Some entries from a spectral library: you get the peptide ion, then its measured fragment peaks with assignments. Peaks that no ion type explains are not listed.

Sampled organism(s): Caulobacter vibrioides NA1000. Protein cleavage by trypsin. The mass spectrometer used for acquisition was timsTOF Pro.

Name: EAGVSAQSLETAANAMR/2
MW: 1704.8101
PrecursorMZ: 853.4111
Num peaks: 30
240.099 3 b3-H2O
306.165 10 y2
329.180 12 a4
357.177 9 b4
377.198 4 y3
426.199 5 b5-H2O
444.210 5 b5
491.238 11 y4
497.239 6 b6-H2O
562.276 10 y5
625.296 5 b7-H2O
633.314 13 y6
643.301 11 b7
712.317 4 b8-H2O
713.309 3 b8-NH3
730.339 5 b8
734.359 24 y7
753.371 4 y15++
825.405 6 b9-H2O
843.410 3 b9
863.408 26 y8
954.459 2 b10-H2O
972.468 3 b10
976.482 10 y9
1063.515 25 y10
1191.581 7 y11
1192.577 7 y11 isotope
1215.577 3 b13
1349.635 7 y13
1705.812 100 parent
Est. probability: 99%

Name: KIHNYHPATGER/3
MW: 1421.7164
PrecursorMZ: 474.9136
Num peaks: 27
251.152 4 IH internal
252.107 10 HN internal
361.182 4 y3
365.192 4 IHN internal
379.247 4 b3
388.695 3 b6-NH3++
415.174 11 HNY internal
445.207 2 y4-NH3
456.206 3 PATGE internal
462.229 22 y4
515.259 4 y5-H2O
528.255 4 IHNY internal
533.269 41 y5
552.231 13 HNYH internal
613.293 7 y6-NH3
630.319 100 y6
656.349 5 b5
765.414 15 a6
767.376 13 y7
776.379 4 b6-NH3
793.410 19 b6
930.453 4 y8
1044.483 7 y9
1164.521 7 y10-NH3
1181.544 39 y10
1294.629 10 y11
1422.724 10 parent
Est. probability: 99%

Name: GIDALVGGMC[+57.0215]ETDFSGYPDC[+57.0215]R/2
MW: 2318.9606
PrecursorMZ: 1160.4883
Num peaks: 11
357.176 14 b4
547.227 100 y4
569.336 19 b6
626.344 9 b7
710.291 7 y5
767.323 10 y6
854.338 22 y7
925.838 9 y16++
1001.400 5 y8
1204.526 12 b12
1217.469 6 y10
Est. probability: 99%

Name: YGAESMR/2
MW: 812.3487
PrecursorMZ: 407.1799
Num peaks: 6
306.162 11 y2
345.140 6 GAES internal
504.233 12 y4-H2O
522.240 26 y4
593.272 63 y5
650.295 100 y6
Est. probability: 95%